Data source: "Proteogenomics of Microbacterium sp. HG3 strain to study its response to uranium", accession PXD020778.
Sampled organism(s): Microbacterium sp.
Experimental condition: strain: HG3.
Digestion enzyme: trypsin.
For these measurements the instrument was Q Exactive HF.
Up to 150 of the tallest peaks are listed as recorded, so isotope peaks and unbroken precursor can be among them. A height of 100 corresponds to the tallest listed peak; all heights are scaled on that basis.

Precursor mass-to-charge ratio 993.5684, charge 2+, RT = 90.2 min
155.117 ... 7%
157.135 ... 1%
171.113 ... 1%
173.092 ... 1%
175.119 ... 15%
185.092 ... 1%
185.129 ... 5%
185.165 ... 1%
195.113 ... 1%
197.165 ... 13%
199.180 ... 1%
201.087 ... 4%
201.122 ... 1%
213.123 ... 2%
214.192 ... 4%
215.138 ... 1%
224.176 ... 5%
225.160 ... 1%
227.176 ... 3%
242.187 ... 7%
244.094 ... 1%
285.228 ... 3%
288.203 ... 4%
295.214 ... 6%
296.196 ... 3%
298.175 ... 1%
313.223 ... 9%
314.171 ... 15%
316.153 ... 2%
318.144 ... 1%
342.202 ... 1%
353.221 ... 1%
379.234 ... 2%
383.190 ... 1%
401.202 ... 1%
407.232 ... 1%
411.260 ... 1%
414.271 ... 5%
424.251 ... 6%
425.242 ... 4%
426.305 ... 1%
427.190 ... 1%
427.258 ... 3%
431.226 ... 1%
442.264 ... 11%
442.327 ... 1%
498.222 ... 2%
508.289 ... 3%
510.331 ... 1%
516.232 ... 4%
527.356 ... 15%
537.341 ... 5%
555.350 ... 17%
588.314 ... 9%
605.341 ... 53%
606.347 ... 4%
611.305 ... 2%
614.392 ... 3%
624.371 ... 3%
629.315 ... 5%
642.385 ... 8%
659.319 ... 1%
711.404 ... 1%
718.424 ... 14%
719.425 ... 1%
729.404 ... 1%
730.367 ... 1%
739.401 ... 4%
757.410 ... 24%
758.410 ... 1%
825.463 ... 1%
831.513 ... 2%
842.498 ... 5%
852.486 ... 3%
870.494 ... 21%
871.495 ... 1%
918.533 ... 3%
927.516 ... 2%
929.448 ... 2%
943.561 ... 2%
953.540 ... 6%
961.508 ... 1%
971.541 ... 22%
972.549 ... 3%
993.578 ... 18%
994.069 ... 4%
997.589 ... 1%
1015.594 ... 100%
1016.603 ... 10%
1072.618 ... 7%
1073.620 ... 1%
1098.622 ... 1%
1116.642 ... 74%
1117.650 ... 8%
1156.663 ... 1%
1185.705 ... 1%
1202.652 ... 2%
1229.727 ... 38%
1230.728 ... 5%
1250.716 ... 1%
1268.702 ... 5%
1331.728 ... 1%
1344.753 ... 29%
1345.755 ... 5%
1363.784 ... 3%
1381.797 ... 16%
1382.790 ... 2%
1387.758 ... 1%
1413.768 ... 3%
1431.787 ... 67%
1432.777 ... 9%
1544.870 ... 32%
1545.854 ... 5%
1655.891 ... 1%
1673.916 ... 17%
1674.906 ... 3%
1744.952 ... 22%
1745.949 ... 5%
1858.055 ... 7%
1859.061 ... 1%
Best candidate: KLAELSDITPSLLPGYLR
Est. probability: 0.99
Calculated mass: 1985.1197 Da | Precursor error: +1.3 ppm | Explained intensity: 87% | Backbone bonds with an ion: 15 of 17 | Order not shown by the fragments: K1-L2, G15-Y16
Fragment assignments: y1 +R (175.119), y2 +L (288.203), y4 +GY (508.289), y5 +P (605.341), y6 +L (718.424), y7 +L (831.513), y8 +S (918.533), y9 +P (1015.594), y10 +T (1116.642), y11 +I (1229.727), y12 +D (1344.753), y13 +S (1431.787), y14 +L (1544.870), y15 +E (1673.916), y16 +A (1744.952), b2 +KL (242.187), b3 +A (313.223), b4 +E (442.264), b5 +L (555.350), b6 +S (642.385), b7 +D (757.410), b8 +I (870.494), b9 +T (971.541), b12 +PSL (1268.702), b13 +L (1381.797), y5-NH3 (588.314), y9-H2O (997.589), y10-H2O (1098.622), y13-H2O (1413.768), y15-H2O (1655.891), b2-H2O (224.176), b2-NH3 (225.160), b3-H2O (295.214), b3-NH3 (296.196), b4-H2O (424.251), b4-NH3 (425.242), b5-H2O (537.341), b6-H2O (624.371), b7-H2O (739.401), b8-H2O (852.486), b9-H2O (953.540), b13-H2O (1363.784), a2 (214.192), a3 (285.228), a4 (414.271), a5 (527.356), a6 (614.392), a8 (842.498), internal LA-CO (157.135), internal AE-CO (173.092), internal PS (185.092), internal LA (185.129), internal LL-CO (199.180), internal AE (201.087), internal LS (201.122), internal IT (215.138), internal LL (227.176), internal PSL (298.175), internal LAE (314.171), internal LSD (316.153), internal PGY (318.144), internal AELS (401.202), internal PSLL (411.260), internal LAEL (427.258), internal LPGY (431.226), y5 M+1 (606.347), y6 M+1 (719.425), b7 M+1 (758.410), b8 M+1 (871.495), b9 M+1 (972.549), y9 M+1 (1016.603), y10 M+1 (1117.650), y11 M+1 (1230.728), y12 M+1 (1345.755), b13 M+1 (1382.790), y15 M+1 (1674.906), y16 M+1 (1745.949)